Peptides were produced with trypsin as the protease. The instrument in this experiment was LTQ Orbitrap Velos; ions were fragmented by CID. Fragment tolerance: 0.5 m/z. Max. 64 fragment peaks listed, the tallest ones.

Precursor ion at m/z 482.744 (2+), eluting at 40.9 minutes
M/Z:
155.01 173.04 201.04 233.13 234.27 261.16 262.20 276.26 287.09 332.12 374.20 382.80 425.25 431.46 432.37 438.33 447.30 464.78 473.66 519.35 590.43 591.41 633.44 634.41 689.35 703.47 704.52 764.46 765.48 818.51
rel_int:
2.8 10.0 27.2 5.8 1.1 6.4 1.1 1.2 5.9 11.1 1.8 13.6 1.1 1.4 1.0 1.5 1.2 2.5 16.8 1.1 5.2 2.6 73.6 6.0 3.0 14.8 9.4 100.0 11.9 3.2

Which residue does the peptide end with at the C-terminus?
Lysine [K].

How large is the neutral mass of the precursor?
It comes to 963.473 Da, via (m/z − 1.00728) × 2.

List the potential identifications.
AEMPFIEK
Match confidence: near certain
Alternatives: -

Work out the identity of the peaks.
173.04 -> a2, 201.04 -> b2, 276.26 -> y2, 332.12 -> b3, 382.80 -> y6++, 473.66 -> p-H2O++, 633.44 -> y5, 634.41 -> y5 isotope, 689.35 -> b6, 764.46 -> y6, 765.48 -> y6 isotope, 818.51 -> b7

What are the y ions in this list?
y2, y5 and y6.